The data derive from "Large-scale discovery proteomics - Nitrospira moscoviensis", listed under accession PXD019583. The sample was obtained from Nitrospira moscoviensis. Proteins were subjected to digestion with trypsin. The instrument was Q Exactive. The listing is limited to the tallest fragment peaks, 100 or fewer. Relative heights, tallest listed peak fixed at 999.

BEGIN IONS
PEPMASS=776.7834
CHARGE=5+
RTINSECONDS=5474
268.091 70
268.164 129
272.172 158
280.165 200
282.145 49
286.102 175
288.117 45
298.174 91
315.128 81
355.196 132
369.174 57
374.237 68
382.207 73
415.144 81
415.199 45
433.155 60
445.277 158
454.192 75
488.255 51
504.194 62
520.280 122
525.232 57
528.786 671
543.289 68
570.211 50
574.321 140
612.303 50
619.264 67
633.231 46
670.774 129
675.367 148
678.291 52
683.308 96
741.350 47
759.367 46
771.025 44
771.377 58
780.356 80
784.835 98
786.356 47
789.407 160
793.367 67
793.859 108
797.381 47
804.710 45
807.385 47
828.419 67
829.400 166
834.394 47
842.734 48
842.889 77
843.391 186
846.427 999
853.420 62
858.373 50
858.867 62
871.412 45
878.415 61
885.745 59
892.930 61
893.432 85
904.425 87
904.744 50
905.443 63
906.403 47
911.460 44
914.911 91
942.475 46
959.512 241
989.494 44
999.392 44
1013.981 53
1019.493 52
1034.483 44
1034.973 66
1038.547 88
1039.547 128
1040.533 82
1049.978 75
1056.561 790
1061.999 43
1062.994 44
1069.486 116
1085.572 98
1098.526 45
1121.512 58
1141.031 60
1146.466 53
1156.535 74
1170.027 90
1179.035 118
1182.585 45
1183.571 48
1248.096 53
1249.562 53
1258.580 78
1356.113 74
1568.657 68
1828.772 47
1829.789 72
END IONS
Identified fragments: [(268.16, "internal GIP"), (280.17, "internal PVT-H2O"), (286.10, "b3-H2O"), (288.12, "internal SEA"), (298.17, "internal PVT"), (315.13, "internal EAN"), (355.20, "internal PVTG"), (369.17, "internal VGDP"), (374.24, "y3"), (382.21, "internal PIGN"), (415.14, "b4-H2O"), (415.20, "y8-NH3^2"), (433.16, "b4"), (445.28, "y4"), (504.19, "b5"), (520.28, "y10-NH3^2"), (528.79, "y10^2"), (574.32, "y5"), (633.23, "b6"), (670.77, "b13^2"), (675.37, "y6"), (784.84, "b15^2"), (786.36, "b22^3"), (789.41, "y7"), (828.42, "y8-H2O"), (829.40, "y8-NH3"), (846.43, "y8"), (858.37, "b16^2"), (904.43, "b26^3"), (914.91, "b17^2"), (942.48, "y9-NH3"), (959.51, "y9"), (999.39, "b10"), (1034.48, "b19-H2O^2"), (1034.97, "b19-NH3^2"), (1038.55, "y10-H2O"), (1039.55, "y10-NH3"), (1056.56, "y10"), (1121.51, "b21^2"), (1146.47, "b11"), (1170.03, "b22-H2O^2"), (1179.04, "b22^2"), (1356.11, "b26^2"), (1568.66, "b15")]
Potential peptides: {"DTSEAETGHAFGHLDFLKEVGDPVTGIPIGNTEANLK": 0.99}
PTMs: none
Molecular formula: C170H263N45O59
Mass error: -4.0 ppm
Intensity explained: 64%
Bonds covered: 20 of 36
Protein match: Rubrerythrin (rbr, A0A0K2GF07)
Species: Nitrospira moscoviensis
Precursor neutral mass: 3878.881 Da
Residues whose order the peaks leave open: D1-E4, T7-A10, G12-H13, L14-D15, K18-G21, P23-G26, N35-K37